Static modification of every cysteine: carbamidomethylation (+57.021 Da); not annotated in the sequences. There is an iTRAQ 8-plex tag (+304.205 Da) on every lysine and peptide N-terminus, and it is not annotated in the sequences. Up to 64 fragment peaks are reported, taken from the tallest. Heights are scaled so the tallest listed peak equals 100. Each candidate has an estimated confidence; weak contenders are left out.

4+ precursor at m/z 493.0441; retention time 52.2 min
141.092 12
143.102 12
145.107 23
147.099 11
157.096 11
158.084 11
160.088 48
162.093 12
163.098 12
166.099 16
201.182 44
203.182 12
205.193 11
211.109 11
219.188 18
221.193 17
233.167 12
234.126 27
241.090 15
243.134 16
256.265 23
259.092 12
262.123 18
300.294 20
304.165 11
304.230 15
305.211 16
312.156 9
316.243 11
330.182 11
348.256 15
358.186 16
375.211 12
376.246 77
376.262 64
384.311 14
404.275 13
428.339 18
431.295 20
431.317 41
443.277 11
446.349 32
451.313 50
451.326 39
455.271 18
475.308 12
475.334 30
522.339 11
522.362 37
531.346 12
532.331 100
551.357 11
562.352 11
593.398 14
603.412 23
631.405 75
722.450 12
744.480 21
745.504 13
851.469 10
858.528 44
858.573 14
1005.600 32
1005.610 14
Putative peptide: AVGVLNFLEEAAK 99%
Theoretical neutral mass: 1968.1505 Da; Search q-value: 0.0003; Protein match: tRNA pseudouridine synthase-like 1 (Pusl1, A2ADA5); Location: 37-49; Measured neutral mass: 1968.147 Da
Ions assigned:
141.092 12 unassigned
143.102 12 unassigned
145.107 23 unassigned
147.099 11 unassigned
157.096 11 unassigned
158.084 11 unassigned
160.088 48 unassigned
162.093 12 unassigned
163.098 12 unassigned
166.099 16 unassigned
201.182 44 unassigned
203.182 12 unassigned
205.193 11 unassigned
211.109 11 unassigned
219.188 18 unassigned
221.193 17 unassigned
233.167 12 unassigned
234.126 27 unassigned
241.090 15 unassigned
243.134 16 unassigned
256.265 23 unassigned
259.092 12 unassigned
262.123 18 unassigned
300.294 20 unassigned
304.165 11 unassigned
304.230 15 unassigned
305.211 16 whole tag
312.156 9 unassigned
316.243 11 unassigned
330.182 11 unassigned
348.256 15 a1+
358.186 16 unassigned
375.211 12 unassigned
376.246 77 b1+
376.262 64 unassigned
384.311 14 unassigned
404.275 13 unassigned
428.339 18 unassigned
431.295 20 unassigned
431.317 41 unassigned
443.277 11 unassigned
446.349 32 unassigned
451.313 50 y1+
451.326 39 unassigned
455.271 18 unassigned
475.308 12 b2+
475.334 30 unassigned
522.339 11 unassigned
522.362 37 y2+
531.346 12 unassigned
532.331 100 b3+
551.357 11 unassigned
562.352 11 unassigned
593.398 14 y3+
603.412 23 a4+
631.405 75 b4+
722.450 12 unassigned
744.480 21 b5+
745.504 13 unassigned
851.469 10 y5+
858.528 44 b6+
858.573 14 unassigned
1005.600 32 b7+
1005.610 14 unassigned

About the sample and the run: Origin (species): Mus musculus. Peptides were produced with trypsin as the protease. Measurements were performed with TripleTOF 5600 as the instrument.